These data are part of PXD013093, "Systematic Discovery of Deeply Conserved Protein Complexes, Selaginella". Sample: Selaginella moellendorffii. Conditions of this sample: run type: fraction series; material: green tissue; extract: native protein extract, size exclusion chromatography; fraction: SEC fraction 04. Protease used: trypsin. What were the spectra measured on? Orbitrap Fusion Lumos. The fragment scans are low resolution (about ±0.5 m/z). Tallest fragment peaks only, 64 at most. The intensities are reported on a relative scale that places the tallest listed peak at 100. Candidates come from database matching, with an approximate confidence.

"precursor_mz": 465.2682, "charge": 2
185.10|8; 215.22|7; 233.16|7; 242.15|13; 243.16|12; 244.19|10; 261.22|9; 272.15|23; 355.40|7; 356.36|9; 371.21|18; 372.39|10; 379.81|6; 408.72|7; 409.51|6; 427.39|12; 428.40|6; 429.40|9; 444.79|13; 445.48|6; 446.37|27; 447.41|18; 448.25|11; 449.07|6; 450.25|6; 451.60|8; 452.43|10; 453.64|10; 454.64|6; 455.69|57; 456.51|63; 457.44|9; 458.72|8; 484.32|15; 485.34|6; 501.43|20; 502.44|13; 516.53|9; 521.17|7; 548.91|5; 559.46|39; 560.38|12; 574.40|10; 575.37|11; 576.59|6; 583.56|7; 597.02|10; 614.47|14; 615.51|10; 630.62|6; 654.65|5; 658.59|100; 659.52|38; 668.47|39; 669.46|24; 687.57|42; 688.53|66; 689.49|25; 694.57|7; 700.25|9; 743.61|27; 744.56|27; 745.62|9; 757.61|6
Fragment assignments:
446.37  y4
559.46  y5 +L
688.53  y6 +E
242.15  b2 +LQ
371.21  b3 +E
484.32  b4 +L
654.65  b6 +GL
456.51  p-18^2
485.34  b4 M+1
560.38  y5 M+1
689.49  y6 M+1
Ranking:
1. LQELGLEK	uncertain, 40%
2. DGVVLGIEK	outside chance, 30%
3. anything else	outside chance, 30%
More than one sequence is compatible with the scan.